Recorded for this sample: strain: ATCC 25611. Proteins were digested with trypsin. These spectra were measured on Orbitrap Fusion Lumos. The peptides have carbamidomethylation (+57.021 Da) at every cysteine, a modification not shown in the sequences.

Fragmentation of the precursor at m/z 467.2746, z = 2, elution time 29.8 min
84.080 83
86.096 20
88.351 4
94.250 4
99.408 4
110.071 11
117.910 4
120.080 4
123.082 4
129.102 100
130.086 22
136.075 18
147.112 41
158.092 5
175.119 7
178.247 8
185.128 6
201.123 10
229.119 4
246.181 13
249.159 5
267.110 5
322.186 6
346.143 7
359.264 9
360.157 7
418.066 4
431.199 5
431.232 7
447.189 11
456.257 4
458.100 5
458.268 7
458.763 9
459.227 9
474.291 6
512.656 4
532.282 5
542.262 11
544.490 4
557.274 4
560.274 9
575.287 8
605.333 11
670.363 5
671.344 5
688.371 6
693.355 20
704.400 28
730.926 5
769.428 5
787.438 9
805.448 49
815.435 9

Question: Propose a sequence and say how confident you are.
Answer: KTVMDLVK, 0.99

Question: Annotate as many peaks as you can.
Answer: 129.102 [y1-H2O] | 84.080 [imm K-NH3] | 805.448 [y7] | 147.112 [y1] | 704.400 [y6] | 130.086 [y1-NH3] | 86.096 [imm L/I] | 246.181 [y2] | 605.333 [y5] | 447.189 [internal TVMD] | 359.264 [y3] | 459.227 [internal VMDL] | 787.438 [b7] | 458.763 [precursor-NH3 2+] | 575.287 [b5] | 360.157 [internal MDL] | 458.268 [precursor-H2O 2+] | 346.143 [internal VMD] | 474.291 [y4] | 688.371 [b6] | 671.344 [b6-NH3] | 670.363 [b6-H2O] | 769.428 [b7-H2O] | 557.274 [b5-H2O]

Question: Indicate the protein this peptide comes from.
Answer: Pseudouridine synthase (CTM62_03555, A0A2D3L5P7), residues 347 to 354 (not unique: other genes encoding it, 9).

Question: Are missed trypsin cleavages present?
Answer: 1, on the C-terminal side of K1.